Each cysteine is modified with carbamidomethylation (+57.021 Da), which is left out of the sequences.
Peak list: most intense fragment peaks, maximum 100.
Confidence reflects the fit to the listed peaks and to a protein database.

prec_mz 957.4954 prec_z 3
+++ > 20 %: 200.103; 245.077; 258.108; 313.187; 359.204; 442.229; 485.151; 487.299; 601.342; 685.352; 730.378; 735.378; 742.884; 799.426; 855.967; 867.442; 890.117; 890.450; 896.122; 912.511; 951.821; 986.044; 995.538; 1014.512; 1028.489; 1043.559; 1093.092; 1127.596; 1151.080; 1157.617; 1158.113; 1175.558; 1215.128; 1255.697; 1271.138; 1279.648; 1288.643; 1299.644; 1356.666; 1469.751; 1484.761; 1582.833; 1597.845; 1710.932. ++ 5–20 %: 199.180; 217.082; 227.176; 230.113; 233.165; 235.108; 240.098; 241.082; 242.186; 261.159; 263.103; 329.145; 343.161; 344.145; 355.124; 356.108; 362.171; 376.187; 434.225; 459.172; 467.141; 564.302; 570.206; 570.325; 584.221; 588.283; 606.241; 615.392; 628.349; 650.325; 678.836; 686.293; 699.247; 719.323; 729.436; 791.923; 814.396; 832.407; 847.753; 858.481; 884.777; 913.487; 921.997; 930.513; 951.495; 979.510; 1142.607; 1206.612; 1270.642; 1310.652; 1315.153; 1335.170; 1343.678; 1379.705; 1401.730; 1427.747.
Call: LAQEN[+0.9840]EVDFILLGGDLFHENKPSRK
Probability: 98%
Mods: deamidation on N5 | Chemical formula: C128H200N34O41 | Intensity explained: 56% | Cleavages seen: 19 of 24 | Taxon: Homo sapiens | Observed mass: 2869.464 Da
Fragment matches:
199.180: IL-CO internal
200.103: AQ internal
217.082: EN[+0.9840]-CO internal
227.176: IL internal
230.113: QE-CO internal
233.165: FI-CO internal
235.108: DF-CO internal
240.098: QE-H2O internal
245.077: EN[+0.9840] internal
258.108: QE internal
261.159: FI internal
263.103: DF internal
313.187: b3
329.145: AQE internal
343.161: LGGD internal
344.145: N[+0.9840]EV internal
362.171: VDF internal
376.187: DFI internal
442.229: b4
459.172: N[+0.9840]EVD internal
487.299: y4
615.392: y5
628.349: y10^2
686.293: b6
729.436: y6
742.884: y13^2
799.426: y14^2
855.967: y15^2
858.481: y7
896.122: y23^3
912.511: y16^2
951.495: p-H2O^3
951.821: p-NH3^3
986.044: y17^2
995.538: y8
1043.559: y18^2
1093.092: y19^2
1142.607: y9
1157.617: y20^2
1158.113: y20^2 M+1
1206.612: y21-NH3^2
1215.128: y21^2
1255.697: y10
1270.642: y22-H2O^2
1271.138: y22-NH3^2
1279.648: y22^2
1335.170: y23-NH3^2
1343.678: y23^2
1427.747: y12
1484.761: y13
1597.845: y14
1710.932: y15

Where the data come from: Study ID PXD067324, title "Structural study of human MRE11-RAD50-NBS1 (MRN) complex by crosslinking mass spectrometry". The specimen is from Homo sapiens. Sample conditions: material: purified recombinant MRN complex with ATM and DNA; strain: Expi293F (expression host); treatment: BS3 crosslinking with 80 bp dsDNA, ATP and ATM; extract: in-gel trypsin digest. Protein cleavage by trypsin. The experiment used Orbitrap Exploris 480 as its mass spectrometer. Where isotope peaks gave a fragment's charge, it was converted to its singly charged m/z.